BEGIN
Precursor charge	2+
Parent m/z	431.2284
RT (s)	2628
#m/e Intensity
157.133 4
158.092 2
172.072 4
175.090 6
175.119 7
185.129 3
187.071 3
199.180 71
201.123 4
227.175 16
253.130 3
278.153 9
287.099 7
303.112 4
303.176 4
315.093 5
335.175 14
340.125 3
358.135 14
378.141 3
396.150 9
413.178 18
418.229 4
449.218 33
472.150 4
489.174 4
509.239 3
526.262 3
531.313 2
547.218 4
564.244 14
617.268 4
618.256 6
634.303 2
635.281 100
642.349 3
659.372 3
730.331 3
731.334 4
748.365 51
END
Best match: ILADNGMK (prob. 99%)
Monoisotopic mass: 860.4426 Da
Intensity explained: 80%
Backbone bonds with an ion: 6 of 7
Protein match: Acetyl-CoA acyltransferase/thiolase (SPO2918, Q5LPD0)
Species: Ruegeria pomeroyi
Measured neutral mass: 860.442 Da
Residues the ladder does not order: M7-K8
Interpreted peaks: 635.281 y6 | 199.180 a2 | 748.365 y7 | 449.218 y4 | 227.175 b2 | 564.244 y5 | 335.175 y3 | 358.135 int ADNG | 278.153 y2 | 287.099 int DNG | 618.256 y6-17 | 731.334 y7-17 | 303.112 int NGM | 172.072 int NG | 617.268 y6-18 | 157.133 int LA-28 | 547.218 y5-17 | 185.129 int LA | 187.071 int AD

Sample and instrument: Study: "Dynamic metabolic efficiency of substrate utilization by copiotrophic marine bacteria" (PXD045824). Species in the dataset: Alteromonas macleodii and Ruegeria pomeroyi DSS-3. Conditions of this sample: strain: DSS-3; material: cells; medium: acetate. Digestion enzyme: trypsin. Mass spectrometer used: Orbitrap Fusion.